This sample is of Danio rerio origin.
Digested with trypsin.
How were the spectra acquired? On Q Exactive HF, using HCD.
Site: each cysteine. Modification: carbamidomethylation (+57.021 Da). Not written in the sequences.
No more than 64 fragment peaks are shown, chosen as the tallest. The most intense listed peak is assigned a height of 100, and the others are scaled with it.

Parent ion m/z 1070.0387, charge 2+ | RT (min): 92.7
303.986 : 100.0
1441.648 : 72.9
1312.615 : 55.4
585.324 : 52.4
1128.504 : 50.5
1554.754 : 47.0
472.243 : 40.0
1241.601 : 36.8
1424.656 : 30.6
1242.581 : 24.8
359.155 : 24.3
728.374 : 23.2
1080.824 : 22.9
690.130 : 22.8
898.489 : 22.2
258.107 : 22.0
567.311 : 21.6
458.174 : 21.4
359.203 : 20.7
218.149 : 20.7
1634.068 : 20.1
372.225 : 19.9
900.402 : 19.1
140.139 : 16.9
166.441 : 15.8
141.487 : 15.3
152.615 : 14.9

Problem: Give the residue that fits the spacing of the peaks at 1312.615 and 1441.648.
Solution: Between the peaks lies a gap of 129.033, matching glutamate (E), for which the residue mass is 129.043.

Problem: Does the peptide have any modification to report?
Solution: Negative.

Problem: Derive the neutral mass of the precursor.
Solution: 2138.063 Da, which is the difference m/z − 1.00728 multiplied by 2.

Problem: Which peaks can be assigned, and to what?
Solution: 218.149 [y2], 728.374 [y6], 900.402 [y8], 1128.504 [y10], 1241.601 [y11], 1312.615 [y12], 1441.648 [y13], 1554.754 [y14], 472.243 [b4], 585.324 [b5], 898.489 [b8], 1424.656 [y13-NH3], 567.311 [b5-H2O], 258.107 [internal-EQ], 359.155 [internal-TEQ]

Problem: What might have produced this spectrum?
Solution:
#1 ITEQLIEAINNGDFEAYAK [99%]

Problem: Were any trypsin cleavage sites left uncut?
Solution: No site was missed.

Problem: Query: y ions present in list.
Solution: y2, y6, y8, y10, y11, y12, y13 and y14.

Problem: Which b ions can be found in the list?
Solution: b4, b5 and b8.